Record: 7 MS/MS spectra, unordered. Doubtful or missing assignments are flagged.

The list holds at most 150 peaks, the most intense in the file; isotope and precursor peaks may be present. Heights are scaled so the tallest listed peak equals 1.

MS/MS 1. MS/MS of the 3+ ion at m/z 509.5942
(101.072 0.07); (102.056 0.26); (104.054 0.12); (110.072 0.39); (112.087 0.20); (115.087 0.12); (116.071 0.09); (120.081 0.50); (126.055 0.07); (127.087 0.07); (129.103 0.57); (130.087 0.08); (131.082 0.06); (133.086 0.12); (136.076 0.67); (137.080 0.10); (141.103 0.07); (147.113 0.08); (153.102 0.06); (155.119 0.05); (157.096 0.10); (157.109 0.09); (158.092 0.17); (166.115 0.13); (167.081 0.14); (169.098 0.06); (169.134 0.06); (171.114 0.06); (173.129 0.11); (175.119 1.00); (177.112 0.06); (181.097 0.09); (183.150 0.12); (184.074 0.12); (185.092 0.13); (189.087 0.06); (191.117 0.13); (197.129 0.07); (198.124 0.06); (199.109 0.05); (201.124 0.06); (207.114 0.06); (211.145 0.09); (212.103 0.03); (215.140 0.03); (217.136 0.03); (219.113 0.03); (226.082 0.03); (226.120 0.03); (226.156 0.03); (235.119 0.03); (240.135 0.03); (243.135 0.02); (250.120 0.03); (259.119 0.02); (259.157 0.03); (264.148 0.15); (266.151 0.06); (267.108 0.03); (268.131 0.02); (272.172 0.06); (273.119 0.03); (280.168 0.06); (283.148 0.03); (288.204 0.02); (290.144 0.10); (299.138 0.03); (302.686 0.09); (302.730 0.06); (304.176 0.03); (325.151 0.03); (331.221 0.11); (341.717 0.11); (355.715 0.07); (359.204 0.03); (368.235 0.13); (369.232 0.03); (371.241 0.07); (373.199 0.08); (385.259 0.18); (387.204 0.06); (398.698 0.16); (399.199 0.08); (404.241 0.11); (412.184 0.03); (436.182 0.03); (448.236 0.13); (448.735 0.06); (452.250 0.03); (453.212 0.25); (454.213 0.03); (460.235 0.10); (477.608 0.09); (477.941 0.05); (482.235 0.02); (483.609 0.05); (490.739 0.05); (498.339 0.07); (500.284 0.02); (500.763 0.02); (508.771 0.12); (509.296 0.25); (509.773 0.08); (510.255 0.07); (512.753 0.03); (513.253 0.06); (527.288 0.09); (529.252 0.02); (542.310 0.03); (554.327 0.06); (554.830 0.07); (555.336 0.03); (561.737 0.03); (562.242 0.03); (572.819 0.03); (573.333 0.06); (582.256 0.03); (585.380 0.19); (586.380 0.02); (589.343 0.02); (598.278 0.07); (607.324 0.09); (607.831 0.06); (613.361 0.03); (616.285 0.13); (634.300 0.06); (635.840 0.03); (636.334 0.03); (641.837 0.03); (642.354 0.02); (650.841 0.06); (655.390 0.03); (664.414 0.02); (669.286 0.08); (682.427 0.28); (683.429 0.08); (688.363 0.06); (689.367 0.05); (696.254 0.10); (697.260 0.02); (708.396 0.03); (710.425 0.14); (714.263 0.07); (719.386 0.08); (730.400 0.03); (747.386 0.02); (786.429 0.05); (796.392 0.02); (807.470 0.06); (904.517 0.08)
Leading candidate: RFS[Phospho]SSSLPSLPLR
Conf.: long shot
Runners-up: RFSSS[Phospho]SLPSLPLR - long shot; RFSS[Phospho]SSLPSLPLR - long shot; RFSSSS[Phospho]LPSLPLR - long shot
Too few site-determining ions to place the modification firmly.
Protein match: Conidial development protein fluffy (fl, O13360) | Location: 200-212
Peak identities for the leading candidate: y1 = 175.119, y2 = 288.204, y3 = 385.259, y4 = 498.339, y5 = 585.380, y6 = 682.427, y6++ = 341.717, b2 = 304.176, y1-H2O = 157.109, y1-NH3 = 158.092, y3-NH3 = 368.235, y6-H2O = 664.414, b3-H3PO4 = 373.199, b4-H3PO4 = 460.235, b6-H3PO4 = 634.300, b6-H2O = 714.263, b7-H3PO4 = 747.386, Imm-R-NH3 = 112.087, Imm-F = 120.081, y5 isotope = 586.380, y6 isotope = 683.429

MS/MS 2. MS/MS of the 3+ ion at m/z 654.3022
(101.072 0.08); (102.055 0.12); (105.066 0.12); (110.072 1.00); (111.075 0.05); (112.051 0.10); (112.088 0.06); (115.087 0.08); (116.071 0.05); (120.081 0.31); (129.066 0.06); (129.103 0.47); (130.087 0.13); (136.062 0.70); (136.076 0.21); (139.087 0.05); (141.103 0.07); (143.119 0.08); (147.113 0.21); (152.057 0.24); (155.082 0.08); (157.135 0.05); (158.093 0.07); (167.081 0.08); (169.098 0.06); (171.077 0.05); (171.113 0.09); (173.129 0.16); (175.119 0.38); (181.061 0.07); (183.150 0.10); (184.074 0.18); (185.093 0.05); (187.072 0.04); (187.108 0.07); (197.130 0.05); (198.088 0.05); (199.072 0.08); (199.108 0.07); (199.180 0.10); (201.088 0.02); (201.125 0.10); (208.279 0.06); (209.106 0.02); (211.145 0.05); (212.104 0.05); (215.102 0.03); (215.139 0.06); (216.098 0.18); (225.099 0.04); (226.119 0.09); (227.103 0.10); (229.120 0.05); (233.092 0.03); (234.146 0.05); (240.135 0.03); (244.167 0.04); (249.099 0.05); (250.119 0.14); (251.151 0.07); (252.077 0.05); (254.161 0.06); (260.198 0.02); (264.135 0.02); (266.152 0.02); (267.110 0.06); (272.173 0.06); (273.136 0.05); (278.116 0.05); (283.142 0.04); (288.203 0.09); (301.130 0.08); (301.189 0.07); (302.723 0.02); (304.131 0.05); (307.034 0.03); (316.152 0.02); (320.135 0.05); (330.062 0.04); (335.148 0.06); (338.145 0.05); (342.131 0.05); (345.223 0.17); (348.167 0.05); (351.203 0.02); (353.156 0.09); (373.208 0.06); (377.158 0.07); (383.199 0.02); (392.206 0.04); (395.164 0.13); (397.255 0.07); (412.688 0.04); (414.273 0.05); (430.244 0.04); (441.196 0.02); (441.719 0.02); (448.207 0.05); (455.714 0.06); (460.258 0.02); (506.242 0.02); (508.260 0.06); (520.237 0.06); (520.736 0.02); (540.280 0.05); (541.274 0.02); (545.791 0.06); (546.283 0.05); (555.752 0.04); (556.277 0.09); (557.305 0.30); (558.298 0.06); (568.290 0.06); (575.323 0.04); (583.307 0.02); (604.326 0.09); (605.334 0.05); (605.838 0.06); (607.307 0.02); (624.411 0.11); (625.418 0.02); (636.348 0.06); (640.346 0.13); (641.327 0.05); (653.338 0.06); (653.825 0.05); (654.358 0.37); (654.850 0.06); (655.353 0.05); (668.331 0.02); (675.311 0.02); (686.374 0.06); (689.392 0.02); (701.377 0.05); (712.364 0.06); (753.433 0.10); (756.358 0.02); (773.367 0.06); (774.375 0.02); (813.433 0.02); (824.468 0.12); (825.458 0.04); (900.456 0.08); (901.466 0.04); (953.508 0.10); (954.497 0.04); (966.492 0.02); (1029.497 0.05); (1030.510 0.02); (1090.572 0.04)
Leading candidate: SQHYSAVHEAIT[Phospho]PDVAR
Conf.: near certain
Runners-up: none close
Protein match: DNA replication regulator sld2 (drc-4, Q7S438) | Location: 107-123
Peak identities: y1 = 175.119, y3 = 345.223, y4 = 460.258, y5 = 557.305, b2 = 216.098, b3 = 353.156, b7 = 773.367, b8++ = 455.714, b9++ = 520.237, b10++ = 555.752, y1-NH3 = 158.093, y5-NH3 = 540.280, y6-H3PO4 = 640.346, y7-H3PO4 = 753.433, y8-H3PO4 = 824.468, y9-H3PO4 = 953.508, y10-H3PO4 = 1090.572, y10-H3PO4++ = 545.791, b2-H2O = 198.088, b2-NH3 = 199.072, b3-H2O = 335.148, internal HEA-H2O = 320.135, internal HEA = 338.145, Imm-Q = 101.072, Imm-E = 102.055, Imm-H = 110.072, Imm-R-NH3 = 112.088, Imm-Y = 136.076, Imm-H isotope = 111.075, b9++ isotope = 520.736, b7 isotope = 774.375

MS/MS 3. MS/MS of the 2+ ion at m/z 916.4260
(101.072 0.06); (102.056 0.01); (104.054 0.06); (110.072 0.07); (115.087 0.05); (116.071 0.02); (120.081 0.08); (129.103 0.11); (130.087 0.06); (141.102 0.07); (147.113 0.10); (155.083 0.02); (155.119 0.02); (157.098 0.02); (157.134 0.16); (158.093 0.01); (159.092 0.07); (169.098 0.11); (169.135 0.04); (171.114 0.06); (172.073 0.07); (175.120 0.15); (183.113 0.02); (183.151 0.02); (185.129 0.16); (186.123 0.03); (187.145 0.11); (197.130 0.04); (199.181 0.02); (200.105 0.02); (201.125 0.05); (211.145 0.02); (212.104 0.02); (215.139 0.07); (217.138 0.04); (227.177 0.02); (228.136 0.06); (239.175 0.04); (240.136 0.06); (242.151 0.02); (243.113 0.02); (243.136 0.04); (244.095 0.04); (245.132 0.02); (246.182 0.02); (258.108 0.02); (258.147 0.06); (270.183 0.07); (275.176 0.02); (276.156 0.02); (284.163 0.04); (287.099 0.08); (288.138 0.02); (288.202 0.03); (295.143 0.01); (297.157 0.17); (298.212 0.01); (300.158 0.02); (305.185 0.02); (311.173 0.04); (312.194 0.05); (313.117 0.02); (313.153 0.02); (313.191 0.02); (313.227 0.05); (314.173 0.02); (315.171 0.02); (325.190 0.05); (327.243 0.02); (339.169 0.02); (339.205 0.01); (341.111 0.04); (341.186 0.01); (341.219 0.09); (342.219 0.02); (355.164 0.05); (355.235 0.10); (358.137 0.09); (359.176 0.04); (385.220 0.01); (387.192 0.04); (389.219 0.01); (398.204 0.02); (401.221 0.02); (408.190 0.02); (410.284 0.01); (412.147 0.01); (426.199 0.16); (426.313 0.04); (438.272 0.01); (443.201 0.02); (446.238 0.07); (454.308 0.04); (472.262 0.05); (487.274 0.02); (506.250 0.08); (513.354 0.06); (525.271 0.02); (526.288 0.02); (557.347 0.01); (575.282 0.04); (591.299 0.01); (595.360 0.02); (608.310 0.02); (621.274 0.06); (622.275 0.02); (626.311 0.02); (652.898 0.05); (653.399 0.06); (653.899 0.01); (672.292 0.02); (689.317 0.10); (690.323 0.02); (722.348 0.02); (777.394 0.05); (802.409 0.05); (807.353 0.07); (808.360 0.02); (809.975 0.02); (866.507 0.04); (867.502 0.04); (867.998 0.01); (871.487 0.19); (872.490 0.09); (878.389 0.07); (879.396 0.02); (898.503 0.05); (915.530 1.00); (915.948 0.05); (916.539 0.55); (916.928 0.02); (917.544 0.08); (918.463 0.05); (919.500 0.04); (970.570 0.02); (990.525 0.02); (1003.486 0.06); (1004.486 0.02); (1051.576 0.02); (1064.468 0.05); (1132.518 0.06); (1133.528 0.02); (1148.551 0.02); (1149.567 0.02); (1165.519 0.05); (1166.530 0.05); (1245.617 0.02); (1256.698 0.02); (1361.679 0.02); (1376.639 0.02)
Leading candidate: AAPAQEVTWAWDTEEK
Conf.: near certain
Runners-up: none close
Protein match: enoyl-[acyl-carrier-protein] reductase (NCU00655, V5IR42) | Location: 393-408
Peak identities: y1 = 147.113, y2 = 276.156, y4 = 506.250, y5 = 621.274, y6 = 807.353, y7 = 878.389, y8 = 1064.468, y9 = 1165.519, b3 = 240.136, b4 = 311.173, y1-H2O = 129.103, y1-NH3 = 130.087, y2-H2O = 258.147, y3-H2O = 387.192, a2 = 115.087, Imm-Q = 101.072, Imm-E = 102.056, Imm-W = 159.092, y5 isotope = 622.275, y6 isotope = 808.360, y7 isotope = 879.396, y9 isotope = 1166.530

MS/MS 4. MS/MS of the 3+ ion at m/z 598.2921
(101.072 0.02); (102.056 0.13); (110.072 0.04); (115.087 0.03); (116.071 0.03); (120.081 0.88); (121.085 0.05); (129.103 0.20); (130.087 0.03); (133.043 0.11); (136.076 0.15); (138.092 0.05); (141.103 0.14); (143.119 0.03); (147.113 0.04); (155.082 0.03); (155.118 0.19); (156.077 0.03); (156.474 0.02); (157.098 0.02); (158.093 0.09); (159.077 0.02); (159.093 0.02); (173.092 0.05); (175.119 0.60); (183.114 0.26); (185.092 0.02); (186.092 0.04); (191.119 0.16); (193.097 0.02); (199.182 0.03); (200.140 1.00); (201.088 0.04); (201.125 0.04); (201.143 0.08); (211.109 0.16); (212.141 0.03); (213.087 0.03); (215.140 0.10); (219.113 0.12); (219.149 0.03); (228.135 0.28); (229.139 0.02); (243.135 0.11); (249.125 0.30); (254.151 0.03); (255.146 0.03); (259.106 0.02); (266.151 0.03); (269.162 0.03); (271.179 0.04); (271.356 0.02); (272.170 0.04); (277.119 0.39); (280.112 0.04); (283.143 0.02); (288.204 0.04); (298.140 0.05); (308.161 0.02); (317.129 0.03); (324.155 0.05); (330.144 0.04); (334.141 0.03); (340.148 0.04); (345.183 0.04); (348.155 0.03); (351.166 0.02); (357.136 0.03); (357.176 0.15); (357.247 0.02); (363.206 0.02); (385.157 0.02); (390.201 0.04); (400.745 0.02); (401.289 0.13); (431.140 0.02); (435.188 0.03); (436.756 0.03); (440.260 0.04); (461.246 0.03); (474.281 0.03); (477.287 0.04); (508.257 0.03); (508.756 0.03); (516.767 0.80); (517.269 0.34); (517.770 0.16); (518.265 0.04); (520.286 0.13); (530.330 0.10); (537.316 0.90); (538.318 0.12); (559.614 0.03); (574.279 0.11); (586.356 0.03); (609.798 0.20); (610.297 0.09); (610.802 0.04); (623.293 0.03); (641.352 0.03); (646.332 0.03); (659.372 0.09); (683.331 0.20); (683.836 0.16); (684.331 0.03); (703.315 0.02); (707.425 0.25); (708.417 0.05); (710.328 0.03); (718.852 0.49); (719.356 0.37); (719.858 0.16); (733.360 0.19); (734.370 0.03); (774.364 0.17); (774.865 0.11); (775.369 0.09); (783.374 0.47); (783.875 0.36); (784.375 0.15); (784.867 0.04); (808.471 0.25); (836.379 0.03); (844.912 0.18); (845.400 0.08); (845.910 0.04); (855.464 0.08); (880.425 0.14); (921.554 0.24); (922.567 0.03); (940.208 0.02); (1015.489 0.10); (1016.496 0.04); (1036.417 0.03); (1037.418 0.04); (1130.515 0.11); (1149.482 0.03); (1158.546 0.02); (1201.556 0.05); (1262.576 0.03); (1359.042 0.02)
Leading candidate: NLEAFADC[Carbamidomethyl]GREELIR
Conf.: near certain
Runners-up: none close
Protein match: Proteasome subunit alpha type (pca-6, Q1K6X9) | Location: 175-189
Peak identities: y1 = 175.119, y2 = 288.204, y3 = 401.289, y4 = 530.330, y5 = 659.372, y7++ = 436.756, y8++ = 516.767, y9++ = 574.279, y10++ = 609.798, y11++ = 683.331, y12++ = 718.852, y13++ = 783.374, b2 = 228.135, b3 = 357.176, y1-NH3 = 158.093, y2-NH3 = 271.179, y7-NH3 = 855.464, y8-NH3 = 1015.489, y8-NH3++ = 508.257, y9-NH3 = 1130.515, y10-NH3 = 1201.556, y13-H2O++ = 774.364, b2-NH3 = 211.109, b3-NH3 = 340.148, a2 = 200.140, internal EA-CO = 173.092, internal AF-CO = 191.119, internal EA = 201.088, internal LE-CO = 215.140, internal AF = 219.113, internal LE = 243.135, internal EAF-H2O = 330.144, internal FAD = 334.141, internal EAF = 348.155, Imm-E = 102.056, Imm-F = 120.081, Imm-C(cam) = 133.043, Imm-F isotope = 121.085, a2 isotope = 201.143, b2 isotope = 229.139, y8-NH3++ isotope = 508.756, y8++ isotope = 517.269, y8++ 2nd isotope = 517.770, y10++ isotope = 610.297, y10++ 2nd isotope = 610.802, y11++ isotope = 683.836, y12++ isotope = 719.356, y12++ 2nd isotope = 719.858, y13-H2O++ isotope = 774.865, y13-H2O++ 2nd isotope = 775.369, y13++ isotope = 783.875, y13++ 2nd isotope = 784.375, y8-NH3 isotope = 1016.496

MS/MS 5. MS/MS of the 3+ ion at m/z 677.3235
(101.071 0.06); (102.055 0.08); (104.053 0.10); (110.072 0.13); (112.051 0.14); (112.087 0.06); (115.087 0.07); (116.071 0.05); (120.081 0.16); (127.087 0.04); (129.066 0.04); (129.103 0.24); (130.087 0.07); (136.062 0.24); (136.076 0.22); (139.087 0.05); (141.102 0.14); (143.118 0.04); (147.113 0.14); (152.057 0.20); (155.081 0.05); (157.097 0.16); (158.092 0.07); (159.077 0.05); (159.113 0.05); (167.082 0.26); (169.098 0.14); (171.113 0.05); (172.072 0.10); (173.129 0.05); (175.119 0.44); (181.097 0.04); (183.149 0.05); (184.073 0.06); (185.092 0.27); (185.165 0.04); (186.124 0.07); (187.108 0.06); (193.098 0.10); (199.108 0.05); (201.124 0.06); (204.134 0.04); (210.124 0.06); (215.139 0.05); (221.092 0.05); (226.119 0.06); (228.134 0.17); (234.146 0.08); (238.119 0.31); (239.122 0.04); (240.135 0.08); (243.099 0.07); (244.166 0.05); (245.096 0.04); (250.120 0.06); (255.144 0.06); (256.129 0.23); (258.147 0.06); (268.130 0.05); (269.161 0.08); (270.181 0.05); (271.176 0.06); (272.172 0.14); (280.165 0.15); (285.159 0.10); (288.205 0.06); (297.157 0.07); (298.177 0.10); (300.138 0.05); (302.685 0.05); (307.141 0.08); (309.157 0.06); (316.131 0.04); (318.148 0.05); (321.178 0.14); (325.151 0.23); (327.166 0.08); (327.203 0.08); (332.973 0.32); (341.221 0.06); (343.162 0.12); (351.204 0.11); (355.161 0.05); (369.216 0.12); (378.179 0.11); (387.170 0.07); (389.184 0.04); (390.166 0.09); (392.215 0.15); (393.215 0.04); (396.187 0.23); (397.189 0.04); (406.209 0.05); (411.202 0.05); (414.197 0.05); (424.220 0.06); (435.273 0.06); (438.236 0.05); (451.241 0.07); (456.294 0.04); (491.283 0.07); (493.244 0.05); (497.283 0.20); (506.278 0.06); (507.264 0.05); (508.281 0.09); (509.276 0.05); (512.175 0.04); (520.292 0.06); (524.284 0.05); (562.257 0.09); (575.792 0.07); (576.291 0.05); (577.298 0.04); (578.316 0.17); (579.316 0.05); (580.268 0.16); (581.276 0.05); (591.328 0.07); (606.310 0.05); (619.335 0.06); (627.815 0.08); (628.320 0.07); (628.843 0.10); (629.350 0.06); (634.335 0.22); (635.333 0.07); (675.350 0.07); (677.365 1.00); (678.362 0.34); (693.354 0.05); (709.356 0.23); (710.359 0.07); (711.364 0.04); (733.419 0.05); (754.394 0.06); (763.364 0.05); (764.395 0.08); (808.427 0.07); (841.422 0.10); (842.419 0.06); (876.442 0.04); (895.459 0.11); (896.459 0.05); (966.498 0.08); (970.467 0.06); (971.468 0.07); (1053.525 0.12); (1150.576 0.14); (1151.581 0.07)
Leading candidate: SS[Phospho]VSAPSIAPSASVMSVASSK
Conf.: toss-up
Runners-up: SSVSAPS[Phospho]IAPSASVMSVASSK - long shot; S[Phospho]SVSAPSIAPSASVMSVASSK - long shot; SSVS[Phospho]APSIAPSASVMSVASSK - long shot
Too few site-determining ions to place the modification firmly.
Protein match: Transport protein USO1 (NCU03578, Q1K4S8) | Location: 2460-2480
Peak identities for the leading candidate: y1 = 147.113, y2 = 234.146, y3 = 321.178, y4 = 392.215, y5 = 491.283, y6 = 578.316, y7 = 709.356, y8 = 808.427, y9 = 895.459, y10 = 966.498, y11 = 1053.525, y12 = 1150.576, y12++ = 575.792, b5 = 512.175, y1-H2O = 129.103, y1-NH3 = 130.087, b3-H3PO4 = 256.129, b4-H3PO4 = 343.162, b5-H3PO4 = 414.197, Imm-M = 104.053, y4 isotope = 393.215, y12++ isotope = 576.291, y6 isotope = 579.316, y7 isotope = 710.359, y7 2nd isotope = 711.364, y9 isotope = 896.459, y12 isotope = 1151.581

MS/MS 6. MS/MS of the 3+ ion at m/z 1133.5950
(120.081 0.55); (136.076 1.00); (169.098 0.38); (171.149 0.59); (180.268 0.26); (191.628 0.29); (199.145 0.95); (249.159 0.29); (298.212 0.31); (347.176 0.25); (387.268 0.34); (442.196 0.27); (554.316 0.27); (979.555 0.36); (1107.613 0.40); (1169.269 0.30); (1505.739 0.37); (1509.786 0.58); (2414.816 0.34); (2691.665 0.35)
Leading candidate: VVVATYFGDIVHNFDVLPAFSGAAGLHVDLVR
Conf.: toss-up
Runners-up: none close
Peak identities: y3 = 387.268, y9 = 979.555, y11 = 1107.613, y11++ = 554.316, y15 = 1509.786, b2 = 199.145, b3 = 298.212, a2 = 171.149, internal PA = 169.098, Imm-F = 120.081, Imm-Y = 136.076

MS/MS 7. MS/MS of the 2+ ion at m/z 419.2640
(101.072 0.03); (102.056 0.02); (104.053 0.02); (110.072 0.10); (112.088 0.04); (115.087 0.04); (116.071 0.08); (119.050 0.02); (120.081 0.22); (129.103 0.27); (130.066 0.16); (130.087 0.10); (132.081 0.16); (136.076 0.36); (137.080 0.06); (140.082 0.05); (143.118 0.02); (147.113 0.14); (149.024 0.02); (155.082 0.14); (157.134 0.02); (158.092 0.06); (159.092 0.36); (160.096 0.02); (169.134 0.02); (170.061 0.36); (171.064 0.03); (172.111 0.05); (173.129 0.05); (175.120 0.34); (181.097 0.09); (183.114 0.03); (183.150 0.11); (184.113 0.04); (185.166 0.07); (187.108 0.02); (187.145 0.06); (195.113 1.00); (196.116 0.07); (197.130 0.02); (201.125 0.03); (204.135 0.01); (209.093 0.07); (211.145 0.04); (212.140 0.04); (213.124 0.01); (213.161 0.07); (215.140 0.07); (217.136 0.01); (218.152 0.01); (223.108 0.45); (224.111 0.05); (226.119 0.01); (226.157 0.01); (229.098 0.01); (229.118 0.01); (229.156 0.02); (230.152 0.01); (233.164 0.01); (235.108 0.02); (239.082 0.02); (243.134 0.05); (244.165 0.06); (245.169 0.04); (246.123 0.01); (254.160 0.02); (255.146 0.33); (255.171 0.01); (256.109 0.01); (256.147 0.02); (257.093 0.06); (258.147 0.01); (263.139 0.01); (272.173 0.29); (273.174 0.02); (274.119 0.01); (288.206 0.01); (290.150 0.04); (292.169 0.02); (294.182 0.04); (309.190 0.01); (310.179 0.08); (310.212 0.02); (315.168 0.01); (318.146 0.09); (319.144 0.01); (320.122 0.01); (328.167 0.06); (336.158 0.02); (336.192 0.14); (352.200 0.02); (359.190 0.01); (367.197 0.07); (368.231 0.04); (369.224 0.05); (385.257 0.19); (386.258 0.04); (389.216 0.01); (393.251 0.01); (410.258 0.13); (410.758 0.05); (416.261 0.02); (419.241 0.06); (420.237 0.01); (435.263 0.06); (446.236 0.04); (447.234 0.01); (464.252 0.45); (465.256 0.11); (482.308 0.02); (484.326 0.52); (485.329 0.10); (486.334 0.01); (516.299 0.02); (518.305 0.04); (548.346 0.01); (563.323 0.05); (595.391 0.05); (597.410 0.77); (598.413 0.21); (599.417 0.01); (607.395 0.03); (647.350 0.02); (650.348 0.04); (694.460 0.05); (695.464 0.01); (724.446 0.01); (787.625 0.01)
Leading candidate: LEILPPR
Conf.: very likely
Runners-up: none close
Protein match: ubiquitinyl hydrolase 1 (NCU04333, Q7S728) | Location: 323-329
Peak identities: y1 = 175.120, y2 = 272.173, y3 = 369.224, y4 = 482.308, y5 = 595.391, b2 = 243.134, y1-NH3 = 158.092, y2-H2O = 254.160, y2-NH3 = 255.146, y3-NH3 = 352.200, b5-H2O = 548.346, a2 = 215.140, prec-H2O++ = 410.258, Imm-E = 102.056, Imm-R-NH3 = 112.088, y2-NH3 isotope = 256.147, y2 isotope = 273.174, prec-H2O++ isotope = 410.758

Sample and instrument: Sample: Neurospora crassa. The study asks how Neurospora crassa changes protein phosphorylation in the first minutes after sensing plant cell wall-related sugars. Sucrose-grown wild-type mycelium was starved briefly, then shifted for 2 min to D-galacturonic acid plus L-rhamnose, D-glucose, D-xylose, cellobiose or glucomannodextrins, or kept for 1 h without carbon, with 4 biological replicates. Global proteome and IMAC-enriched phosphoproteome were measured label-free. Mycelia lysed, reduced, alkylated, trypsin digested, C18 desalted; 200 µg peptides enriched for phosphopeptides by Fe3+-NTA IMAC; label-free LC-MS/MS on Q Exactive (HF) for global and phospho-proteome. Peptides were produced with trypsin as the protease.